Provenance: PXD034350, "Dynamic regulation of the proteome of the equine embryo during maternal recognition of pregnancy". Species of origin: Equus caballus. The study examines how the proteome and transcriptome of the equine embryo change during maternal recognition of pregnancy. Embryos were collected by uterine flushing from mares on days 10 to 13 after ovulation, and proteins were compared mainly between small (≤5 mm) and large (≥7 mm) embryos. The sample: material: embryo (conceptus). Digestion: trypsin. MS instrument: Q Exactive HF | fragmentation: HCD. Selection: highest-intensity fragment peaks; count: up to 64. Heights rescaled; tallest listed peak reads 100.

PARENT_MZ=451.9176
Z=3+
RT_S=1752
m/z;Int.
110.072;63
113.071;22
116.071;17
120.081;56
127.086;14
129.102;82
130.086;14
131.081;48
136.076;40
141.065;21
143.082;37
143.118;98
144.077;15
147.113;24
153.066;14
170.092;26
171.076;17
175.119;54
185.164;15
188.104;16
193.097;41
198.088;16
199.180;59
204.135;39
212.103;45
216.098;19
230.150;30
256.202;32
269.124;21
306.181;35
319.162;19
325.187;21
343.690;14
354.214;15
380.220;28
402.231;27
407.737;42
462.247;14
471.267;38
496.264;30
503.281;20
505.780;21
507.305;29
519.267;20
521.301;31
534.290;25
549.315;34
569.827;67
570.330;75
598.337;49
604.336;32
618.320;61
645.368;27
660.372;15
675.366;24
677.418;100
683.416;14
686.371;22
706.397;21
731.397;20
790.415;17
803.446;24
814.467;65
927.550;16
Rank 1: (cam)-TGPNLHGLFGRK
Est. probability: 80%
Alternative assignments: something unlisted (confidence 20%)
Observed mass: 1352.731 Da
Peak identities: 129.102: y1-H2O; 570.330: y10^2 13C; 569.827: y10^2; 814.467: y7; 110.072: immonium H; 120.081: immonium F; 598.337: y11^2; 131.081: a1; 407.737: y7^2; 521.301: y9^2; 507.305: y4; 380.220: y10^3; 147.113: y1; 325.187: int PNL; 269.124: int GPN; 519.267: int PNLHG; 216.098: b2; 927.550: y8; 188.104: a2; 198.088: b2-H2O; 130.086: y1-NH3; 462.247: int PNLH